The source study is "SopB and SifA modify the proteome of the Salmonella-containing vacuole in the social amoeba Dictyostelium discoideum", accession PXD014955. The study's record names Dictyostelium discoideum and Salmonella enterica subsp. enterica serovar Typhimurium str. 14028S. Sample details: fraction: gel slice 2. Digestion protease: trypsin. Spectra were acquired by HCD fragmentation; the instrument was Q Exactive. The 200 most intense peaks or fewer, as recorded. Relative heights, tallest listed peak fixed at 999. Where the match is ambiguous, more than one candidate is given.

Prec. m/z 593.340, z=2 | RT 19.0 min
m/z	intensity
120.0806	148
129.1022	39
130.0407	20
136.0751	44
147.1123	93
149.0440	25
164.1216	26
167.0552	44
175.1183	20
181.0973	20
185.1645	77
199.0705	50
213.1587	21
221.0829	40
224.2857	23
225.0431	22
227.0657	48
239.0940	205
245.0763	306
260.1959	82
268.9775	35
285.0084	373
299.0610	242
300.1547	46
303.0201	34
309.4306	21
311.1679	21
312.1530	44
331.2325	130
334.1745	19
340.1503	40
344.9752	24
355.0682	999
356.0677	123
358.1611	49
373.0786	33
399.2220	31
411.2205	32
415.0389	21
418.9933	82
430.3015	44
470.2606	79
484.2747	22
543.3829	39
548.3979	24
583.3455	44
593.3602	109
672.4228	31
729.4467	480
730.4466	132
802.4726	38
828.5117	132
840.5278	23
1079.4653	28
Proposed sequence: EDLVGELVALK
ID confidence: very strong
PTMs: none; Elemental formula: C53H92N12O18; Theoretical neutral mass: 1184.6653 Da; Backbone bonds with an ion: 9 of 10; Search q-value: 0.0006; Source protein: Nucleoporin 210 (nup210, Q54IS9); Protein positions: 1198-1208; Precursor neutral mass: 1184.665 Da; Order taken from the database: E1-D2
Peak labels:
ion	m/z
y1-H2O+	129.1022
y1+	147.1123
b2-H2O+	227.0657
b2+	245.0763
y2+	260.1959
internal GEL	300.1547
y3+	331.2325
b3-H2O+	340.1503
b3+	358.1611
internal LVGE	399.2220
y4+	430.3015
y5+	543.3829
y6+	672.4228
y7+	729.4467
y7+ isotope	730.4466
y8+	828.5117